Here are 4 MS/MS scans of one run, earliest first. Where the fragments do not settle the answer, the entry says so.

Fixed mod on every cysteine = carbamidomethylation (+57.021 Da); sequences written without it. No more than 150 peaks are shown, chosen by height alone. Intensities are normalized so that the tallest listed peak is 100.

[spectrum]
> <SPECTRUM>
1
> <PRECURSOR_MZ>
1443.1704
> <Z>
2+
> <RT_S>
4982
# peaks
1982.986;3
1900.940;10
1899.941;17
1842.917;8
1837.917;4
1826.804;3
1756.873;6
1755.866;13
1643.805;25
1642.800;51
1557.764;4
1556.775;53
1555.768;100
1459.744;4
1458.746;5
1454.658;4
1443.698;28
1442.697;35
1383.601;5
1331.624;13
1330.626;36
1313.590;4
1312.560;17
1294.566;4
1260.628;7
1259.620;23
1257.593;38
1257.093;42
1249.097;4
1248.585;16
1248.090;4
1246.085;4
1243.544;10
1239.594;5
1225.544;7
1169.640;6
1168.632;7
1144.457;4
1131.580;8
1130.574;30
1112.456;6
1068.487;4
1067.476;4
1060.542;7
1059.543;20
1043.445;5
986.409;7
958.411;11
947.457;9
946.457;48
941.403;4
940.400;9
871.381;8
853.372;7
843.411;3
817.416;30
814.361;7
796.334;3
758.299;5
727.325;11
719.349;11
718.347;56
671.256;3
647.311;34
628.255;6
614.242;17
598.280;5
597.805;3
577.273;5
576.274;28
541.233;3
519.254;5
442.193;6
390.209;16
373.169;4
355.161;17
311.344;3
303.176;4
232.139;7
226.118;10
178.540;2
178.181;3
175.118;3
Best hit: VSGEPQQ[Deamidated]SGDGSLSPQAEAIEVAAGESAGR (prob. 0.90) or VSGEPQ[Deamidated]QSGDGSLSPQAEAIEVAAGESAGR (prob. 0.05)
Precursor error: -2.1 ppm
Explained peaks, assuming the first: y(1) = 175.118, b(3)-H2O = 226.118, y(2) = 232.139, y(3) = 303.176, b(4)-H2O = 355.161, b(4) = 373.169, y(4) = 390.209, internal PQQ[Deamidated]S = 442.193, y(5) = 519.254, y(6) = 576.274, y(6) isotope = 577.273, b(6) = 598.280, internal PQQ[Deamidated]SGD = 614.242, y(7) = 647.311, y(8) = 718.347, y(8) isotope = 719.349, b(7) = 727.325, b(8) = 814.361, y(9) = 817.416, b(9)-H2O = 853.372, b(9) = 871.381, y(10) = 946.457, y(10) isotope = 947.457, a(10) = 958.411, b(10) = 986.409, y(11) = 1059.543, y(11) isotope = 1060.542, b(12)-H2O = 1112.456, y(12) = 1130.574, y(12) isotope = 1131.580, b(13)-H2O = 1225.544, b(13) = 1243.544, y(26)-H2O^2+ = 1248.090, y(26)-NH3^2+ = 1248.585, y(26)-NH3^2+ isotope = 1249.097, y(26)^2+ = 1257.093, y(26)^2+ isotope = 1257.593, y(13) = 1259.620, y(13) isotope = 1260.628, b(14)-H2O = 1312.560, y(16) = 1555.768, y(16) isotope = 1556.775, y(17) = 1642.800, y(17) isotope = 1643.805, b(19) = 1826.804, y(19) = 1842.917, y(20) = 1899.941, y(20) isotope = 1900.940

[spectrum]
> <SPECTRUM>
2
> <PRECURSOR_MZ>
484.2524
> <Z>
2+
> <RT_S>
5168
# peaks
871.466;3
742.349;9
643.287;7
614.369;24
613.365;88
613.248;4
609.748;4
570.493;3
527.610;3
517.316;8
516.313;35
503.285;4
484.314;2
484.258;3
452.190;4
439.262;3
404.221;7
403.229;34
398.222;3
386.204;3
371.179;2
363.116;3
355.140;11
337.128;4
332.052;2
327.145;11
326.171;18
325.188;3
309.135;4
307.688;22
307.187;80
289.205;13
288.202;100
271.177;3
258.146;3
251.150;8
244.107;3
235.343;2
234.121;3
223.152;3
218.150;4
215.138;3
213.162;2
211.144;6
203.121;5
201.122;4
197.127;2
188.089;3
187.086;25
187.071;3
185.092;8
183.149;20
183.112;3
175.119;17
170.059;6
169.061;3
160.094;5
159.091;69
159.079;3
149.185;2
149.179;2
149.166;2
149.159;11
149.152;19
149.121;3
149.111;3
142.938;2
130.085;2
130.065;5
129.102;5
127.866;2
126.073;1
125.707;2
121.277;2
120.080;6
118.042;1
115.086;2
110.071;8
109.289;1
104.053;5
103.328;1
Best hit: [Glu->pyro-Glu]-EGWPLDIR (prob. 0.65)
Explained peaks: imm. W = 159.091, imm. W isotope = 160.094, b(2) = 169.061, y(1) = 175.119, internal PL-CO = 183.149, internal PL = 211.144, internal GW = 244.107, y(2)-NH3 = 271.177, y(2) = 288.202, y(2) isotope = 289.205, y(5)^2+ = 307.187, y(5)^2+ isotope = 307.688, internal PLD = 326.171, a(3) = 327.145, b(3)-H2O = 337.128, b(3) = 355.140, y(3)-NH3 = 386.204, y(3) = 403.229, b(4) = 452.190, y(4) = 516.313, y(4) isotope = 517.316, y(5) = 613.365, y(5) isotope = 614.369

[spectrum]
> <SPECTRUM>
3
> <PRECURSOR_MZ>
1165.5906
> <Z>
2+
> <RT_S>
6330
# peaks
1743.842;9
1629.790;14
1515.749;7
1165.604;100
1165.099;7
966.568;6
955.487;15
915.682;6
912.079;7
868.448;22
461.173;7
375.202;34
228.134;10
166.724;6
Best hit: INFLVNNGGGQ[Deamidated]FLSPAEHISSK (prob. 0.45) or INFLVNN[Deamidated]GGGQFLSPAEHISSK (prob. 0.35) or INFLVN[Deamidated]NGGGQFLSPAEHISSK (prob. 0.05)
Explained peaks, assuming the first: b(2) = 228.134, b(3) = 375.202, y(8) = 868.448, y(9) = 955.487, y(15) = 1515.749, y(16) = 1629.790, y(17) = 1743.842

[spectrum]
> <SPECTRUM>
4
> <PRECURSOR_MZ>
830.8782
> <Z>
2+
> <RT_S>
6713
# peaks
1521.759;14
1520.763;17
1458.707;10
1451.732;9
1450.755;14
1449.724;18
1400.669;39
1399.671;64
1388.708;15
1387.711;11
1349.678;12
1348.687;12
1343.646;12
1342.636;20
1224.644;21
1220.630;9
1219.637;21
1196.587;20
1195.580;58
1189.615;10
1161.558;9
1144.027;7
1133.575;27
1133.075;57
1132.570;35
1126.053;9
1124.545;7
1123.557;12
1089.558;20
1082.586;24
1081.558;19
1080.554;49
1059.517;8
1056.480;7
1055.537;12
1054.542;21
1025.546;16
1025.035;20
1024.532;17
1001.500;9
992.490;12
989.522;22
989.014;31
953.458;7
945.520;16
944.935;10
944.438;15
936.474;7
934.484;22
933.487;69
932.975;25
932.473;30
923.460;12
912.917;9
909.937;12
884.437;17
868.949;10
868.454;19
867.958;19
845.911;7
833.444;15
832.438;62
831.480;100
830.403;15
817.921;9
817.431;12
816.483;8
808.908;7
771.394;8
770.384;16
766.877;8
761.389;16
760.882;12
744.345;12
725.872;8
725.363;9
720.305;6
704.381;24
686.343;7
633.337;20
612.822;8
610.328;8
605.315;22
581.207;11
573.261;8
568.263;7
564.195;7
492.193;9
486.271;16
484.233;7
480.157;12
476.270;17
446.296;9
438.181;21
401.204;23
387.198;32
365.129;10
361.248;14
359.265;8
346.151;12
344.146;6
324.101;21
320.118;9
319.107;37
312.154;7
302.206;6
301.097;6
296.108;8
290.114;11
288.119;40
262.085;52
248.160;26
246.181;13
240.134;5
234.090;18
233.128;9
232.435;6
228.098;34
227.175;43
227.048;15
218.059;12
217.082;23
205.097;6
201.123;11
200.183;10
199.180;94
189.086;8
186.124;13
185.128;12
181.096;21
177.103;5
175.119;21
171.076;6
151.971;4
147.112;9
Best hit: no confident match

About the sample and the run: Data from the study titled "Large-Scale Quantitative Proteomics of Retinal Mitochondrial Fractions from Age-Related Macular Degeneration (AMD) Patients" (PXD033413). Material from Homo sapiens was analysed. Label-free quantitative proteomics of organelle (mitochondria)-enriched fractions of retinal pigment epithelium from human donor eyes, comparing donors without AMD (Minnesota Grading System stage 1) with donors with early AMD (stage 2). The aim is to find dysregulation of the RPE mitochondrial proteome during the transition from healthy aging to early AMD. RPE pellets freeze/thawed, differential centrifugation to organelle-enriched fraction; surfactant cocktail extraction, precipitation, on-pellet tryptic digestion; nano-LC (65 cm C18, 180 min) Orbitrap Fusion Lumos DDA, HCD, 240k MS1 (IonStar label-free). Recorded for this sample: material: retinal pigment epithelium, organelle-enriched fraction; clinical group: early AMD (Minnesota Grading System stage 2). The protease here was trypsin. Data acquired on Orbitrap Fusion Lumos.